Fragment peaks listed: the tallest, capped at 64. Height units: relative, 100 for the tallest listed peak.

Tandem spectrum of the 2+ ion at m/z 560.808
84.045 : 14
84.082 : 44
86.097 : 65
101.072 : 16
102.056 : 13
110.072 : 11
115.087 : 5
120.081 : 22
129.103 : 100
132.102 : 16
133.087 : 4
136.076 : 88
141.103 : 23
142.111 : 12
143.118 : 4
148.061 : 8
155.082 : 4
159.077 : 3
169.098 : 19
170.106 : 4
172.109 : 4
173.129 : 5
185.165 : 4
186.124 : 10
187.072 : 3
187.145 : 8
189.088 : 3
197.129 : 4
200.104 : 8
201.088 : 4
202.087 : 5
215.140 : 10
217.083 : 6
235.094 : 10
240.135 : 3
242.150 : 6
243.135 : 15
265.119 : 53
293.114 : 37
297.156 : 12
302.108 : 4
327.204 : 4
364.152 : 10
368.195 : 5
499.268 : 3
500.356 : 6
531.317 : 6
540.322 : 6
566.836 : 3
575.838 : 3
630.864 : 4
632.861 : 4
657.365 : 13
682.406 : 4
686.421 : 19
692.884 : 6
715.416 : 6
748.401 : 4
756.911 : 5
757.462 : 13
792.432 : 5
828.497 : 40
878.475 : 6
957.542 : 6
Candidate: YEAAGEIVRL
P(correct): 95%
Formula: C50H81N13O16
Monoisotopic mass: 1119.5924 Da
Explained intensity: 49%
Cleavages seen: 6 of 9
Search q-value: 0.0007
From protein: Dipeptidyl peptidase 9 (DPP9, Q86TI2)
Protein positions: 532-541
Precursor neutral mass: 1119.601 Da
Residues the ladder does not order: G5-E6, I7-R9
Marked peaks:
84.045	immonium E-H2O
86.097	immonium L/I
102.056	immonium E
132.102	y1
136.076	immonium Y
159.077	GE-CO internal
187.072	GE internal
200.104	AAG internal
201.088	EA internal
215.140	EI-CO internal
243.135	EI internal
265.119	a2
293.114	b2
364.152	b3
500.356	y4
686.421	y6
757.462	y7
828.497	y8
957.542	y9

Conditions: organism=Homo sapiens. The sample: strain: HAP1; material: cultured cells; extract: HLA class I immunopeptides (W6/32 immunoprecipitation). The spectra come from peptides that were not subjected to protease digestion. Spectra were acquired by HCD fragmentation; the instrument was Q Exactive HF.